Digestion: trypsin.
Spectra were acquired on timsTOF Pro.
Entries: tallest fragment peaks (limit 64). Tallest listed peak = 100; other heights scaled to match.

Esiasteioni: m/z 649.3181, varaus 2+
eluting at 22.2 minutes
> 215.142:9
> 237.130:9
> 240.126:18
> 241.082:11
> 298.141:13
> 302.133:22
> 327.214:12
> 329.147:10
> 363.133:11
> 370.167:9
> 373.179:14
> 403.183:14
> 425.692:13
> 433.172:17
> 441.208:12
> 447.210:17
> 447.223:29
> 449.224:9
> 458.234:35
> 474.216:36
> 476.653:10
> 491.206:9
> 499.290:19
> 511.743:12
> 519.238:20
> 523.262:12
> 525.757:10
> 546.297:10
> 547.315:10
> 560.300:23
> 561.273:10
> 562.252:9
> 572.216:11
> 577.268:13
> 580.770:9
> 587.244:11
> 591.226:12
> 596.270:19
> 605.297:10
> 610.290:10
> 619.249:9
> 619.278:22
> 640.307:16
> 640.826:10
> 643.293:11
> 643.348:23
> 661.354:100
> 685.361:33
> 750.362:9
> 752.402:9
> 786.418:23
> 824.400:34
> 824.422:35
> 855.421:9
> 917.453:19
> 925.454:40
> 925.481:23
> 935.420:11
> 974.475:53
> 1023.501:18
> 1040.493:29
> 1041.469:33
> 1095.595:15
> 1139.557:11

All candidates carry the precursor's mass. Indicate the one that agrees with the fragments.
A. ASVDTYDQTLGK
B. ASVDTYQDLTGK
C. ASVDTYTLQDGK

C - ASVDTYTLQDGK.

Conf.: 99%
Annotated peaks: 302.133 (y3-17), 373.179 (b4), 403.183 (int(SVDT)), 447.223 (y4), 474.216 (b5), 511.743 (y9-18^2), 560.300 (y5), 561.273 (y10-18^2), 605.297 (y11-17^2), 619.278 (b6-18), 640.307 (precursor-18^2), 643.348 (y6-18), 661.354 (y6), 824.422 (y7), 925.454 (y8), 1040.493 (y9), 1139.557 (y10)